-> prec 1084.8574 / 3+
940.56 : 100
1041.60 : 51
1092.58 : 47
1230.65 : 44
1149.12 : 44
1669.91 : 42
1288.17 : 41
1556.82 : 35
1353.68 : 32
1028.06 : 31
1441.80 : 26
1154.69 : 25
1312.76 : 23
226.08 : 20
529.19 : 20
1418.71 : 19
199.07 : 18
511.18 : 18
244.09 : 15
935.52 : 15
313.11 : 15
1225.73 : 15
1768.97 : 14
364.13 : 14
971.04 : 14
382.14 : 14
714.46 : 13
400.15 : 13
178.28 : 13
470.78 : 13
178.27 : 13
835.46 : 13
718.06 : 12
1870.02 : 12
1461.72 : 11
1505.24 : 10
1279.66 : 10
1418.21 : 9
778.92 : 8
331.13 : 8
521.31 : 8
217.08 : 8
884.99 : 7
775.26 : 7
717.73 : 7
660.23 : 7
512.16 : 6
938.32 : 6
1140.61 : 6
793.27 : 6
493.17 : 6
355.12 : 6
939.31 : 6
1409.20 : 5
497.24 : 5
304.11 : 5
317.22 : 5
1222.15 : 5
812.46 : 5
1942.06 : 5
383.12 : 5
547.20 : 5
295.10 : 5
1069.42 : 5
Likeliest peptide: ENSSEMDYLENATVIDESALTPEQRLGLK
Match probability: 99%
Chemical formula: C137H222N36O53S
Intensity explained: 87%
Bond coverage: 22 of 28
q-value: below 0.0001
Neutral mass: 3251.550 Da
Peak assignments: 199.07 (internal-SE-H2O); 217.08 (internal-SE); 226.08 (b(2)-H2O); 244.09 (b(2)); 304.11 (internal-SSE); 313.11 (b(3)-H2O); 317.22 (y(3)); 331.13 (b(3)); 400.15 (b(4)-H2O); 470.78 (y(8) 2+); 521.31 (y(9) 2+); 529.19 (b(5)-H2O); 547.20 (b(5)); 660.23 (b(6)-H2O); 714.46 (y(6)); 775.26 (b(7)-H2O); 778.92 (y(14) 2+); 793.27 (b(7)); 835.46 (y(15) 2+); 884.99 (y(16) 2+); 935.52 (y(17) 2+); 938.32 (b(8)-H2O); 939.31 (b(8)-NH3); 940.56 (y(8)); 971.04 (y(18) 2+); 1028.06 (y(19) 2+); 1041.60 (y(9)); 1069.42 (b(9)); 1092.58 (y(20) 2+); 1140.61 (y(21)-NH3 2+); 1149.12 (y(21) 2+); 1154.69 (y(10)); 1222.15 (y(22)-NH3 2+); 1225.73 (y(11)); 1230.65 (y(22) 2+); 1279.66 (y(23)-NH3 2+); 1288.17 (y(23) 2+); 1312.76 (y(12)); 1353.68 (y(24) 2+); 1409.20 (y(25)-H2O 2+); 1418.21 (y(25) 2+); 1418.71 (y(25) 2+ 13C); 1441.80 (y(13)); 1461.72 (y(26) 2+); 1505.24 (y(27) 2+); 1556.82 (y(14)); 1669.91 (y(15)); 1768.97 (y(16)); 1870.02 (y(17))

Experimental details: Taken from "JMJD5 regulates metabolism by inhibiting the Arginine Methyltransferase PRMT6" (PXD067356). The study covers Homo sapiens and Mus musculus. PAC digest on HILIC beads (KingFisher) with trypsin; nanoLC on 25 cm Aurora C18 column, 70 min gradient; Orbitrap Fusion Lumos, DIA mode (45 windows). Conditions of this sample: genotype: JMJD5 catalytically dead mutant. Digested with trypsin. Setup: Orbitrap Fusion Lumos, HCD.